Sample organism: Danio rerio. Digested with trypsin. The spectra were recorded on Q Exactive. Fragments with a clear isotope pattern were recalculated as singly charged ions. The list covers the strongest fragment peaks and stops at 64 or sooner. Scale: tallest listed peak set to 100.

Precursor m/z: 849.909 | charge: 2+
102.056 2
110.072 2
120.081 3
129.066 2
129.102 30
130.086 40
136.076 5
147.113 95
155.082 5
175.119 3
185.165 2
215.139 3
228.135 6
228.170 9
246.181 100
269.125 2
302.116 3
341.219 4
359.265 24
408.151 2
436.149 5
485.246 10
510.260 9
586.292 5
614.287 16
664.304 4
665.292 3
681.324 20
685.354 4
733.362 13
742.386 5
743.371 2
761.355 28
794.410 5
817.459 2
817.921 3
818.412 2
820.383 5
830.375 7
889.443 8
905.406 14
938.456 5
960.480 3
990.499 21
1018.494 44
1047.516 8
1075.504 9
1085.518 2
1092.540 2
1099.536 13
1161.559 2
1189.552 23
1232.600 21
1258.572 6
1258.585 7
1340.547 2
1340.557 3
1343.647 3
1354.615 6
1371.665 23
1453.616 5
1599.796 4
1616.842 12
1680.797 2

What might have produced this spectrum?
* AGAEREFSGLGNC[Trioxidation]LVK [strong]

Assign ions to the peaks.
- 102.056: E immonium
- 120.081: F immonium
- 129.066: b2
- 129.102: y1-18
- 130.086: y1-17
- 147.113: y1
- 228.135: internal GLG
- 228.170: y2-18
- 246.181: y2
- 359.265: y3
- 436.149: internal LGNC[Trioxidation]
- 485.246: b5
- 510.260: y4
- 586.292: a6
- 614.287: b6
- 664.304: y6-17
- 681.324: y6
- 733.362: a7
- 761.355: b7
- 794.410: y7
- 830.375: b8-18
- 905.406: b9
- 938.456: y9
- 990.499: a10
- 1018.494: b10
- 1047.516: a11
- 1075.504: b11
- 1085.518: y10
- 1161.559: a12
- 1189.552: b12
- 1340.557: b13
- 1453.616: b14

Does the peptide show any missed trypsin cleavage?
No cut occurred after R5, so the count is 1.

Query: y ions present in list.
y1, y2, y3, y4, y6, y7, y9 and y10.

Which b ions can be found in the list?
b2, b5, b6, b7, b9, b10, b11, b12, b13 and b14.